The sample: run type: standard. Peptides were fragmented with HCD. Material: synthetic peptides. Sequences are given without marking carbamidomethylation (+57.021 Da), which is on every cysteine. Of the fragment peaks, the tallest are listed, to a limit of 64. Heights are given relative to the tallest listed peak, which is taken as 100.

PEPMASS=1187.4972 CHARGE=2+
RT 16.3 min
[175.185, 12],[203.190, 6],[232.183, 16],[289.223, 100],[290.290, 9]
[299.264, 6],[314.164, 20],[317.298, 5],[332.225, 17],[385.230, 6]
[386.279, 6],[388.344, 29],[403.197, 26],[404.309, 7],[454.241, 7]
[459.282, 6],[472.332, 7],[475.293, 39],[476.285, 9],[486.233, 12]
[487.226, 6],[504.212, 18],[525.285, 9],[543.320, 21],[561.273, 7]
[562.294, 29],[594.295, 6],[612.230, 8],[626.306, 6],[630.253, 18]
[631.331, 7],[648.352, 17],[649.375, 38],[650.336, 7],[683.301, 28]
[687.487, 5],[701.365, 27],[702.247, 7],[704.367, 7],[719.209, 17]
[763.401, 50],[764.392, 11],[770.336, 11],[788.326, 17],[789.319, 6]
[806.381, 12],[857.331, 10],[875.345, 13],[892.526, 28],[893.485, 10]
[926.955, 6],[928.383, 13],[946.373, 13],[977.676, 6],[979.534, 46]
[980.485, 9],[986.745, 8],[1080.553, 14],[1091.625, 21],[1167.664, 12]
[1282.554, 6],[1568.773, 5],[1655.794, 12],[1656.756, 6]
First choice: DSEATGSASSAQDSTSENSSSVGGR
Confidence in the match: low, 60%
Observed mass: 2372.980 Da
Peak labels: y(6) at 562.294; b(11)-H2O at 946.373; b(10)-H2O at 875.345; y(13) at 1282.554